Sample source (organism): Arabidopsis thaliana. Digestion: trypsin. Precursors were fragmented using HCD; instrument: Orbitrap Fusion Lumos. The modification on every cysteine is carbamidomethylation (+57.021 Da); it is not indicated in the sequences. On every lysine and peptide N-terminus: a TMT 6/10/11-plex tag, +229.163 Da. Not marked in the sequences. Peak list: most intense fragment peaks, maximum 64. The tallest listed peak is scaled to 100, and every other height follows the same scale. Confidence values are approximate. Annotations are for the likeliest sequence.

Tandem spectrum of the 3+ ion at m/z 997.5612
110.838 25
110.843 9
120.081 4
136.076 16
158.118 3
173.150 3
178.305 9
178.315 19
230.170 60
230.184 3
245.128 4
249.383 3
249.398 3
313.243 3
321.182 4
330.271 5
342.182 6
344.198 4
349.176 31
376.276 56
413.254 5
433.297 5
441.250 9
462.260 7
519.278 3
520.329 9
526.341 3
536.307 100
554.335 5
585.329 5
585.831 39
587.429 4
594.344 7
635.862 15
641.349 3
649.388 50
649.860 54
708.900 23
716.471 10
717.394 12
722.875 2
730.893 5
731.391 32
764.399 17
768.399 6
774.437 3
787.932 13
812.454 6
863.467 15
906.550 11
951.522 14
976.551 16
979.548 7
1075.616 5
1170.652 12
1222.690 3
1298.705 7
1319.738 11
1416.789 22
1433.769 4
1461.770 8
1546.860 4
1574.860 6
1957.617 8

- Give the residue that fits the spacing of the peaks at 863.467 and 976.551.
  A gap of 113.084 fits leucine or isoleucine (L/I), residue mass 113.084.

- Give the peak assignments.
  376.276 [y1] | 433.297 [y2] | 520.329 [y3] | 764.399 [y5] | 863.467 [y6] | 976.551 [y7] | 1075.616 [y8] | 1222.690 [y9] | 1319.738 [y10] | 1416.789 [y11] | 708.900 [y11(2+)] | 587.429 [b1] | 716.471 [b2] | 1170.652 [b7] | 585.831 [b7(2+)] | 1298.705 [b8] | 649.860 [b8(2+)] | 1461.770 [b9] | 731.391 [b9(2+)] | 1574.860 [b10] | 787.932 [b10(2+)] | 641.349 [b8-NH3(2+)] | 722.875 [b9-NH3(2+)] | 1546.860 [a10] | 245.128 [internal PF] | 342.182 [internal PPF] | 344.198 [internal PFV] | 441.250 [internal PPFV] | 554.335 [internal PPFVI] | 120.081 [immonium F] | 136.076 [immonium Y] | 230.170 [whole tag]

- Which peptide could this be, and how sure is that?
  KEPGANDQYLPPFVIVDESGK [probable, 90%]

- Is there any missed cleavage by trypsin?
  1: after K1.

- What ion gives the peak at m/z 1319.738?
  For m/z 1319.738, the assignment is y10: the last 10 residues (PFVIVDESGK), charge 1+.

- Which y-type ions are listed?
  y1, y2, y3, y5, y6, y7, y8, y9, y10 and y11.

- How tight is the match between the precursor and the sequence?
  The deviation from the calculated m/z of 997.5529 is +8.3 ppm.